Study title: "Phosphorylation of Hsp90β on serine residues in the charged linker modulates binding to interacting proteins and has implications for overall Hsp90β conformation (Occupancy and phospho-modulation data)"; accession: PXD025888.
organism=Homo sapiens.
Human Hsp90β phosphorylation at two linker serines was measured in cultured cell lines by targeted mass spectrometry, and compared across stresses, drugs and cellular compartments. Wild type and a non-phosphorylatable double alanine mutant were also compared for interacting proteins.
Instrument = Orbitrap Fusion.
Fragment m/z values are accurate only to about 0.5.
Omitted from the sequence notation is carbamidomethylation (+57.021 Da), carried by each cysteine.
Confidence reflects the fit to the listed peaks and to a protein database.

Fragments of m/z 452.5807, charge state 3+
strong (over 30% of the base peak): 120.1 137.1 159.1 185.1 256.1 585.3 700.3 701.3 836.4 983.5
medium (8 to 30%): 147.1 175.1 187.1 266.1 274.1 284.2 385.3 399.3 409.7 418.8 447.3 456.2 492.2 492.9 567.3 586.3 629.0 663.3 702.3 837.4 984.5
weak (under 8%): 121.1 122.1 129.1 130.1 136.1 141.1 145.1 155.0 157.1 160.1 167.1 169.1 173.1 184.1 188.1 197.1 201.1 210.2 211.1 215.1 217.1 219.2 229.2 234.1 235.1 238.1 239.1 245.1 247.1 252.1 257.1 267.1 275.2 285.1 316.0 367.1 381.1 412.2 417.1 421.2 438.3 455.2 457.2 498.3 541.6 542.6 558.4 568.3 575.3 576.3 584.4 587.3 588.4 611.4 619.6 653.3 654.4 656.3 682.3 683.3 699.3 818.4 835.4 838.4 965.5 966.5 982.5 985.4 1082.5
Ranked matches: {"VSSVFK[Label:13C(6)15N(2)]DEATVR[Label:13C(6)15N(4)]": "99%"}
Molecular formula: C46[13C]12H96N10[15N]6O20
Precursor mass error: -0.6 ppm
Protein match: Ran GTPase-activating protein 1 (RANGAP1, P46060)
Protein's organism: Homo sapiens
Neutral mass: 1354.720 Da
Order not fixed by the main ion series: none
Assignments: 120.1 is imm(F), 159.1 is a2, 167.1 is y1-H2O, 169.1 is b2-H2O, 185.1 is y1, 187.1 is b2, 256.1 is b3-H2O, 266.1 is y2-H2O, 274.1 is b3, 284.2 is y2, 385.3 is y3, 409.7 is y7-H2O²⁺, 418.8 is y7²⁺, 438.3 is y4-H2O, 456.2 is y4, 457.2 is y4+i, 492.2 is y8²⁺ or a5, 567.3 is y5-H2O, 585.3 is y5, 629.0 is y11²⁺, 656.3 is b6, 700.3 is y6, 701.3 is y6+i, 836.4 is y7, 837.4 is y7+i, 983.5 is y8, 984.5 is y8+i, 1082.5 is y9